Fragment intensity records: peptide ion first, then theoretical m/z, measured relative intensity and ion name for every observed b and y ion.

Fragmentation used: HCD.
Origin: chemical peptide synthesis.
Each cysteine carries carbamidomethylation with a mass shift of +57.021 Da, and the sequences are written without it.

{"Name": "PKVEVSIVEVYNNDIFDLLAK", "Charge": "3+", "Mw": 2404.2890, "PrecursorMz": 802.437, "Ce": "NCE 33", "moz": [147.113,218.150,226.155,325.223,331.234,426.763,444.318,454.266,491.284,540.819,553.334,559.345,622.350,640.366,706.413,753.451,793.907,819.497,850.449,852.519,934.524,981.562,1048.567,1080.630,1162.610,1325.674], "intensity": [31,36,19,11,27,10,24,16,28,11,31,29,6,23,73,71,7,29,10,44,33,100,43,52,48,37], "assignment": ["y1","y2","b2","b3","y3","b8 2+","y4","b4","b9 2+","b10 2+","b5","y5","b11 2+","b6","y6","b7","b14 2+","y7","b15 2+","b8","y8","b9","y9","b10","y10","y11"]}

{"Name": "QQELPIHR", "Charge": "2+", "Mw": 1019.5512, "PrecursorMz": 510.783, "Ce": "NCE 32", "moz": [175.119,257.124,261.661,312.178,318.203,386.167,425.262,522.315,635.399,764.441,846.447,892.500], "intensity": [18,4,9,12,3,3,5,100,19,32,1,3], "assignment": ["y1","b2","y4 2+","y2","y5 2+","b3","y3","y4","y5","y6","b7","y7"]}

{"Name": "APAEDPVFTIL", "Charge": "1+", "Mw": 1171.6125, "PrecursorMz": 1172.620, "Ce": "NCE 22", "moz": [369.177,484.204,493.302,581.257,680.325,689.423,804.450,827.393,928.441,933.493,1004.530,1041.525,1101.583], "intensity": [1,10,1,2,38,43,6,49,45,2,2,100,2], "assignment": ["b4","b5","y4","b6","b7","y6","y7","b8","b9","y8","y9","b10","y10"]}

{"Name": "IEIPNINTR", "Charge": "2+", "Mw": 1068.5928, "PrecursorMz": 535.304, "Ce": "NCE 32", "moz": [175.119,243.134,276.167,309.172,356.218,357.698,390.210,414.240,453.271,478.762,503.294,567.314,617.337,714.389,827.473,956.516], "intensity": [2,84,1,1,3,33,3,8,1,1,3,1,7,100,17,5], "assignment": ["y1","b2","y2","y5 2+","b3","y6 2+","y3","y7 2+","b4","y8 2+","y4","b5","y5","y6","y7","y8"]}

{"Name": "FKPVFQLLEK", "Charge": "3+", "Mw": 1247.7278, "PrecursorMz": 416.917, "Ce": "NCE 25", "moz": [147.113,276.155,310.184,374.213,389.239,472.292,487.289,487.297,502.324,551.337,619.360,630.382,777.451], "intensity": [32,23,18,29,69,22,37,37,100,38,19,40,22], "assignment": ["y1","y2","b5 2+","b6 2+","y3","b4","y8 2+","b8 2+","y4","y9 2+","b5","y5","y6"]}